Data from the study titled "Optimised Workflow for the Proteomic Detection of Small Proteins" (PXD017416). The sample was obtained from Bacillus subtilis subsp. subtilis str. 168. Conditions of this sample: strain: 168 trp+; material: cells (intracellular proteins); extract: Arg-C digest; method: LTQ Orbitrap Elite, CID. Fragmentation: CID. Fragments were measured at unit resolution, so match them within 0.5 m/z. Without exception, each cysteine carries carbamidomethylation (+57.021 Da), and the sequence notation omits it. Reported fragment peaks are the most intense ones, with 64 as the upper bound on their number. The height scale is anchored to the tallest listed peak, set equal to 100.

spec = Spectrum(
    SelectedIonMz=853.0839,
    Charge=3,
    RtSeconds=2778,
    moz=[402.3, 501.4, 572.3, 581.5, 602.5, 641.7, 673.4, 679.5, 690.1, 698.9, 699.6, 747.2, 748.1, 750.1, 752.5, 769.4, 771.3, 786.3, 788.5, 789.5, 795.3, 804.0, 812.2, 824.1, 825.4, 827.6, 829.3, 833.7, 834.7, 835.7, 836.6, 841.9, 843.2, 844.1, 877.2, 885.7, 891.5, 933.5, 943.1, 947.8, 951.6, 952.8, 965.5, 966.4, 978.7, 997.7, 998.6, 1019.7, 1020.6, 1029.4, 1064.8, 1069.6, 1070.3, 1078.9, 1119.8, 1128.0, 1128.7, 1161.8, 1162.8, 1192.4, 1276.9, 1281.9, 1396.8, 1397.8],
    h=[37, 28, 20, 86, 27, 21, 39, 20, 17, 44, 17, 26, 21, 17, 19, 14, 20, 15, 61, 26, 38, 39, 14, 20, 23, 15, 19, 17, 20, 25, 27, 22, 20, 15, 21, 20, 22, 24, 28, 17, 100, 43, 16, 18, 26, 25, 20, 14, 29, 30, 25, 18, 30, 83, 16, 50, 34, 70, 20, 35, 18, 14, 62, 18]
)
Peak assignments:
402.3 → y(3) +VQR
501.4 → y(4) +V
602.5 → y(5) +T
673.4 → y(6) +A
788.5 → y(7) +D
951.6 → y(8) +Y
1064.8 → y(9) +I
1161.8 → y(10) +P
581.5 → y(10)(2+)
769.4 → y(13)(2+) +NFD
891.5 → b(8)
1020.6 → b(9) +E
641.7 → b(11)(2+) +NF
1396.8 → b(12) +D
698.9 → b(12)(2+)
804.0 → b(14)(2+) +PI
885.7 → b(15)(2+) +Y
943.1 → b(16)(2+) +D
978.7 → b(17)(2+) +A
1029.4 → b(18)(2+) +T
1078.9 → b(19)(2+) +V
1128.0 → b(20)(2+) +V
1192.4 → b(21)(2+) +Q
933.5 → y(8)-H2O
1069.6 → b(19)-H2O(2+)
789.5 → y(7) M+1
1162.8 → y(10) M+1
1397.8 → b(12) M+1
Shortlist:
1. TTCSSKILENFDPIYDATVVQR: 99%
Mods: only the fixed ones; Elemental formula: C111H177N29O38S; Calculated monoisotopic mass: 2556.2530 Da; Error: -9.0 ppm; Intensity explained: 59%; Backbone bonds with an ion: 13 of 21; From protein: Glutamyl-tRNA(Gln) amidotransferase subunit A (gatA, O06491); Location: 89-110; Taxon: Bacillus subtilis; Measured neutral mass: 2556.230 Da; Order taken from the database: T1-L8, N10-F11